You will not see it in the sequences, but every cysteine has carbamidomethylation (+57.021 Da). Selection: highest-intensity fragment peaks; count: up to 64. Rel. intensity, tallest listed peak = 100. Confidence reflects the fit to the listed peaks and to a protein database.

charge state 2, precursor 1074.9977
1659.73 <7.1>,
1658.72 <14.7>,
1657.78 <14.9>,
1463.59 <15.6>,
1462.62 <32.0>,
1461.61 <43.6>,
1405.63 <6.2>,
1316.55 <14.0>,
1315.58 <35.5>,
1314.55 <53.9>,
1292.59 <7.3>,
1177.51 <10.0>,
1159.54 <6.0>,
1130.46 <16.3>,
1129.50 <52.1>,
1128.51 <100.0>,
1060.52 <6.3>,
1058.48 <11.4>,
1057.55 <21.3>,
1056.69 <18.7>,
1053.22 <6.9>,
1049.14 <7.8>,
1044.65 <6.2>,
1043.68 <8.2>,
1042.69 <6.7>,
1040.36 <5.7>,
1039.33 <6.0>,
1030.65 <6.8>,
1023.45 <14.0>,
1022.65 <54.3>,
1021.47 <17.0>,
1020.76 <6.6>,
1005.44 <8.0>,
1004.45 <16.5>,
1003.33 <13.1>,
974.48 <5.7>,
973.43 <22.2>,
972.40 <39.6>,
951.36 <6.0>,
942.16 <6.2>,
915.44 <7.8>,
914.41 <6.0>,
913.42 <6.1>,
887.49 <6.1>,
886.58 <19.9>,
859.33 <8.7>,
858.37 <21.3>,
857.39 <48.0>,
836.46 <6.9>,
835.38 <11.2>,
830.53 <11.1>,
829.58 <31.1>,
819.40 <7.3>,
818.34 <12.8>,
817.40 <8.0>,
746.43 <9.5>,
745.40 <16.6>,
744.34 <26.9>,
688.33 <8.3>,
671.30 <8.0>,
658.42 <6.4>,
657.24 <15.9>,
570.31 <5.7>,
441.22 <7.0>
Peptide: TFENPVFWGVDLSSEHER - 99%
Formula: C97H137N25O31; Calculated mass: 2147.9912 Da; Precursor error: -4.8 ppm; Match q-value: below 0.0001; Neutral mass: 2147.981 Da
Fragment matches: y3 = 441.22; y4 = 570.31; y5 = 657.24; y5 M+1 = 658.42; b6-17 = 671.30; b6 = 688.33; y6 = 744.34; y6 M+1 = 745.40; b7-18 = 817.40; b7-17 = 818.34; b7-17 M+1 = 819.40; y14(2+) = 829.58; b7 = 835.38; b7 M+1 = 836.46; y7 = 857.39; y7 M+1 = 858.37; y15(2+) = 886.58; y8 = 972.40; y8 M+1 = 973.43; b8-18 = 1003.33; b8-17 = 1004.45; b8-17 M+1 = 1005.44; b8 = 1021.47; b9-18 = 1060.52; y10 = 1128.51; y10 M+1 = 1129.50; b10-18 = 1159.54; b10 = 1177.51; b11 = 1292.59; y11 = 1314.55; y11 M+1 = 1315.58; b12 = 1405.63; y12 = 1461.61; y12 M+1 = 1462.62; y14 = 1657.78; y14 M+1 = 1658.72

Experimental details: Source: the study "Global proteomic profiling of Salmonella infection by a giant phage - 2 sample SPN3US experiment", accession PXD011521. Protease used: trypsin. Instrument: LTQ Orbitrap Velos. Fragment tolerance: 0.5 m/z.